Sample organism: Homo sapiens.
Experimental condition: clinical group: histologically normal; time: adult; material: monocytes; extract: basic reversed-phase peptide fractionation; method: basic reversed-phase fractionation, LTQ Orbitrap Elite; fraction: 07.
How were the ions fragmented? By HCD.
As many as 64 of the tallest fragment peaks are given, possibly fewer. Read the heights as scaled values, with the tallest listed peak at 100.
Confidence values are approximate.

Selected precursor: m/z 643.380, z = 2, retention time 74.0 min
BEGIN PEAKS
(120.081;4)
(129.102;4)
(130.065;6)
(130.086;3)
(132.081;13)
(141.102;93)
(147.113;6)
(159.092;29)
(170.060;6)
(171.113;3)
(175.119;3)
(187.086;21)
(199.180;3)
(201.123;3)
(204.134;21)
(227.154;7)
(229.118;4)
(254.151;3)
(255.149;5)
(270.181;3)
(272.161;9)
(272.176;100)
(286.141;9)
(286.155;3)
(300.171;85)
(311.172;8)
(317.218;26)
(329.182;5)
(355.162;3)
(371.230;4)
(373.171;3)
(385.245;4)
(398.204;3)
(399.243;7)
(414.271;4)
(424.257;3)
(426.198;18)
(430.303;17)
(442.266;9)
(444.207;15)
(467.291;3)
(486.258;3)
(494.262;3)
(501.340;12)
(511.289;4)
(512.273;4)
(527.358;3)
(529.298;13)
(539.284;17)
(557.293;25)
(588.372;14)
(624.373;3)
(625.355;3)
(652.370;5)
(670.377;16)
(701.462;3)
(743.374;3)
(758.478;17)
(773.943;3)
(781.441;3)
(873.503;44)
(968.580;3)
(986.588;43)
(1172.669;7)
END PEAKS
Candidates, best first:
- IWIDGLSALLGK: 99%
Explained intensity: 58%
Cleavages seen: 11 of 11
Protein: Engulfment and cell motility protein 2 (ELMO2, Q96JJ3)
Measured neutral mass: 1284.745 Da
Order not fixed by the main ion series: none
Ion assignments:
y(1)-H2O	129.102
y(1)-NH3	130.086
y(1)	147.113
W immonium	159.092
int. GL	171.113
int. LS	201.123
y(2)	204.134
int. ID	229.118
int. LSA-H2O	254.151
int. LSA	272.161
a(2)	272.176
int. IDG	286.141
b(2)	300.171
y(3)	317.218
int. GLSA	329.182
y(8)-NH3(2+)	371.230
int. DGLS	373.171
int. LSAL	385.245
y(4)	430.303
y(5)	501.340
y(6)	588.372
y(7)	701.462
y(8)	758.478
y(9)	873.503
y(10)-H2O	968.580
y(10)	986.588
y(11)	1172.669